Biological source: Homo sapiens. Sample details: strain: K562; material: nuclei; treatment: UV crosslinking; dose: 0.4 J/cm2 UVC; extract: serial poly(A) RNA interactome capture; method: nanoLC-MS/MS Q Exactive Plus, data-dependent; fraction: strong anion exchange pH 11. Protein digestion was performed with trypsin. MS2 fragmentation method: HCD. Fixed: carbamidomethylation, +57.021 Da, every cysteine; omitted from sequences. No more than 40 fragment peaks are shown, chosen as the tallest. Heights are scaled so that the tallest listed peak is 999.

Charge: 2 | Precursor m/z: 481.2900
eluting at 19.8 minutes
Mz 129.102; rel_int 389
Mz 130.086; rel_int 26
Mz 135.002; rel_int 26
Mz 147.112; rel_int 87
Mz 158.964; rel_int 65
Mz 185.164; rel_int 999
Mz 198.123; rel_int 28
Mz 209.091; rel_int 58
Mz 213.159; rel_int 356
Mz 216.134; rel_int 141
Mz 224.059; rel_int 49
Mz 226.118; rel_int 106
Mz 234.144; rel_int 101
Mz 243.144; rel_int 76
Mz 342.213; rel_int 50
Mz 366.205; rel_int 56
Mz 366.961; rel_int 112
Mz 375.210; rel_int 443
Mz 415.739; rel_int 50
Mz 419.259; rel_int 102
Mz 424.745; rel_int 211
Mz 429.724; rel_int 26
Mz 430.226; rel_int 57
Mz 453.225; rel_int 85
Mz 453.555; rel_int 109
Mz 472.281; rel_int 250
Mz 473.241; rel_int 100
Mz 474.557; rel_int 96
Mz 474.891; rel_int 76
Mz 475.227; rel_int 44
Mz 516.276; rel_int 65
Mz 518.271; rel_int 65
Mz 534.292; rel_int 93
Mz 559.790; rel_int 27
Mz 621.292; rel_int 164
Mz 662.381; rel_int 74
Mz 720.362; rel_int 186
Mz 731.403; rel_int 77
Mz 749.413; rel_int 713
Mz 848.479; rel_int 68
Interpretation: LVSKDGKSK
Estimated confidence: 0.90
PTMs: none
Molecular formula: C41H76N12O14
Theoretical neutral mass: 960.5604 Da
Error: +5.2 ppm
Matched intensity: 74%
Backbone bonds with an ion: 7 of 8
Protein: Nucleolin (NCL, P19338)
Precursor neutral mass: 960.565 Da
Explained peaks: 129.102: y1-H2O | 130.086: y1-NH3 | 147.112: y1 | 185.164: a2 | 213.159: b2 | 216.134: y2-H2O | 234.144: y2 | 366.205: y7-H2O 2+ | 375.210: y7 2+ | 415.739: y8-H2O 2+ | 419.259: y4 | 424.745: y8 2+ | 430.226: internal-VSKD | 472.281: p-H2O 2+ | 516.276: y5-H2O | 534.292: y5 | 662.381: y6 | 731.403: y7-H2O | 749.413: y7 | 848.479: y8